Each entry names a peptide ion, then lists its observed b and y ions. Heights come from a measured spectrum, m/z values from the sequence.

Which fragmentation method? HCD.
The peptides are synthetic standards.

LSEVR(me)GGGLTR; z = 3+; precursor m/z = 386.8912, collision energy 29
	175.119 | 60 y1
	201.123 | 30 b2
	276.167 | 10 y2
	357.201 | 20 b7^2
	365.720 | 10 y7^2
	415.254 | 300 y8^2
	479.775 | 270 y9^2
	503.294 | 10 y5
	523.291 | 1000 y10^2
	560.315 | 80 y6
	713.394 | 10 b7
	770.416 | 20 b8

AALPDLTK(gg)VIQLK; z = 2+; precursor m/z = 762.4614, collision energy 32
	143.081 | 80 b2
	147.113 | 60 y1
	256.166 | 80 b3
	260.197 | 90 y2
	388.255 | 80 y3
	468.245 | 10 b5
	472.300 | 20 y7^2
	501.340 | 110 y4
	528.842 | 40 y8^2
	581.329 | 10 b6
	586.356 | 20 y9^2
	600.408 | 110 y5
	634.882 | 1000 y10^2
	691.424 | 140 y11^2
	842.546 | 110 y6
	924.515 | 10 b8
	943.594 | 210 y7
	1023.583 | 10 b9
	1056.678 | 140 y8
	1136.667 | 20 b10
	1171.704 | 130 y9
	1268.757 | 530 y10
	1381.841 | 10 y11

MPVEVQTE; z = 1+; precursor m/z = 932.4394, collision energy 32
	148.060 | 60 y1
	229.101 | 110 b2
	249.108 | 80 y2
	328.169 | 500 b3
	377.167 | 80 y3
	457.212 | 1000 b4
	556.280 | 460 b5
	684.339 | 240 b6
	785.386 | 50 b7
	801.399 | 80 y7